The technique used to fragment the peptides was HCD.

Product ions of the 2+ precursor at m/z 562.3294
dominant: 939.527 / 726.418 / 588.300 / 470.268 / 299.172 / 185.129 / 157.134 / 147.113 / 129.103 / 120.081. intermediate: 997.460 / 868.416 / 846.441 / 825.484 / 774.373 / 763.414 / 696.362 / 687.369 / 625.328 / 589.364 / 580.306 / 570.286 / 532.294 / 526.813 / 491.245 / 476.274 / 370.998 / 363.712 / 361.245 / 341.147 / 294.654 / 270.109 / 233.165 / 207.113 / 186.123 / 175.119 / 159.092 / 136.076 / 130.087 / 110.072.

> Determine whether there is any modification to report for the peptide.
No reportable modification.

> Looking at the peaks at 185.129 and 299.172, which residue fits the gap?
Subtraction gives 114.043, which matches the residue mass of asparagine (N) (114.043).

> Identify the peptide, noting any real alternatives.
AINVHLDTLK
Match confidence: confident, 99%

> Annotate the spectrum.
ion	m/z
a2	157.134
y6	726.418
y8	939.527
y1-H2O	129.103
b3	299.172
y1	147.113
b2	185.129
y8^2	470.268
y1-NH3	130.087
immonium H	110.072
y4	476.274
y7	825.484
y3	361.245
y6^2	363.712
b8-H2O	846.441
y9^2	526.813
b7	763.414

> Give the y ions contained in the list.
y1, y3, y4, y6, y7, y8 and y9.